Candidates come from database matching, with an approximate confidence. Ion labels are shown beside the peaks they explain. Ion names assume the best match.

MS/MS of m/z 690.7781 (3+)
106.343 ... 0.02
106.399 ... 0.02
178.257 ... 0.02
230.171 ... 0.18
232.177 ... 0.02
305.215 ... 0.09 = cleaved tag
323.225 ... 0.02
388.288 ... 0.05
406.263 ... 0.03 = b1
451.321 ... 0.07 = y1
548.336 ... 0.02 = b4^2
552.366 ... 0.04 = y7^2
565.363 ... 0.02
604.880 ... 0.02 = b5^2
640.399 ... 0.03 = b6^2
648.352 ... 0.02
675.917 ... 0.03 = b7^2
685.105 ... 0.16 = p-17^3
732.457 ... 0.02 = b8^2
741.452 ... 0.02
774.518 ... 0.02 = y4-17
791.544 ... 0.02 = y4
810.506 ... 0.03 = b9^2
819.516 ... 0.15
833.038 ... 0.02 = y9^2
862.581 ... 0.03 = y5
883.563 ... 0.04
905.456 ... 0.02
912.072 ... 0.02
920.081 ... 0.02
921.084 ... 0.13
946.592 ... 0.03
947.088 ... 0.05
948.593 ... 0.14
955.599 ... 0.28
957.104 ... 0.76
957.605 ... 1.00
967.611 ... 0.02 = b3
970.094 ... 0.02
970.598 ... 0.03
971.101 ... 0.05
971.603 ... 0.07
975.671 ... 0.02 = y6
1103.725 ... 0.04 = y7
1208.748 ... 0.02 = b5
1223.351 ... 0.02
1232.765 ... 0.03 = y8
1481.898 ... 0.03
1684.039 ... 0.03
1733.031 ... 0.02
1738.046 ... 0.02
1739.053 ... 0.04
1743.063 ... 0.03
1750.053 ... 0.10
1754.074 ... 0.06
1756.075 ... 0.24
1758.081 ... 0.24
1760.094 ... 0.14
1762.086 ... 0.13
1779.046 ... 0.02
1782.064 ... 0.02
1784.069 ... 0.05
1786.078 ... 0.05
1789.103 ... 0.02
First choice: (+304.21)-TK(+304.21)EQLAALRK(+304.21) [90%]
Mods: a TMTpro tag on the N-terminus, a TMTpro tag on K2 and a TMTpro tag on K10; Elemental formula: C74[13C]21H167N19[15N]6O24; Theoretical neutral mass: 2069.3142 Da; Intensity explained: 15%; Taxon: Mus musculus

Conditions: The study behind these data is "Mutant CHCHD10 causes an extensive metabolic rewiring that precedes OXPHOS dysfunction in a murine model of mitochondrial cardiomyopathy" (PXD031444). Sampled organism(s): Mus musculus. Recorded for this sample: material: heart. The digesting enzyme was trypsin. MS2 spectra: HCD, acquired on Orbitrap Fusion Lumos.